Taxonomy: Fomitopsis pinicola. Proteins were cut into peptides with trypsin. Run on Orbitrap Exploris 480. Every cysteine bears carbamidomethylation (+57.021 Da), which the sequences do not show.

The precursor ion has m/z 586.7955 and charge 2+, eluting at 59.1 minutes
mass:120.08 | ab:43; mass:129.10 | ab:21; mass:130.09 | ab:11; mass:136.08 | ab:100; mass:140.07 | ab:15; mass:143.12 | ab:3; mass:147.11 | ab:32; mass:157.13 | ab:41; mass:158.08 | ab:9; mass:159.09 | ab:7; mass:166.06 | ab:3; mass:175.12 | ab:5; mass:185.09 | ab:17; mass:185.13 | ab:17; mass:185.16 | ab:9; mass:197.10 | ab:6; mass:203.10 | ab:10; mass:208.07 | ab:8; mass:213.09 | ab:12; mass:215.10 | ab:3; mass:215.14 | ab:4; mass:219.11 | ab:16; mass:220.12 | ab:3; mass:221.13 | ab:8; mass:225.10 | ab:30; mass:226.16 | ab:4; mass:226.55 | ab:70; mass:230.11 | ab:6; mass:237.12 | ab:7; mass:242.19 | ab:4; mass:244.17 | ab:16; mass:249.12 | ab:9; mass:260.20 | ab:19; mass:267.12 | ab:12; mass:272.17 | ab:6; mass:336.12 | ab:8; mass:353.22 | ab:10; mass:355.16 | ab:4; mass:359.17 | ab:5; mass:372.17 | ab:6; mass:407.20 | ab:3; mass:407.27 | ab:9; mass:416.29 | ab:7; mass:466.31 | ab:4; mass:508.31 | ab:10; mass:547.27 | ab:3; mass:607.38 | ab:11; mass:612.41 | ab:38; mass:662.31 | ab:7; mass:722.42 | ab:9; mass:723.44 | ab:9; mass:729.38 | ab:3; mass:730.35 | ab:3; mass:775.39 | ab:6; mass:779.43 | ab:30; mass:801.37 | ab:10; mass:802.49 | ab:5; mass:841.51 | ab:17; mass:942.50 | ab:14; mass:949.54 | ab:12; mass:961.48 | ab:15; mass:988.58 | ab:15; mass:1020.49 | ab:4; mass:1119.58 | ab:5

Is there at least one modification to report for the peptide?
No.

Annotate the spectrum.
y1+ (147.11), y2+ (260.20), y3+ (407.27), y4+ (508.31), y5+ (607.38), y6+ (722.42), y7+ (779.43), y8+ (942.50), y1-H2O+ (129.10), y1-NH3+ (130.09), y2-H2O+ (242.19), b2-H2O+ (213.09), a2+ (203.10), internal YGD (336.12), F immonium (120.08), Y immonium (136.08)

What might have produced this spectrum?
{"ETYGDVTFLK": "99%"}

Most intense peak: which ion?
m/z 136.08 is due to Y immonium, that is, the immonium ion of tyrosine.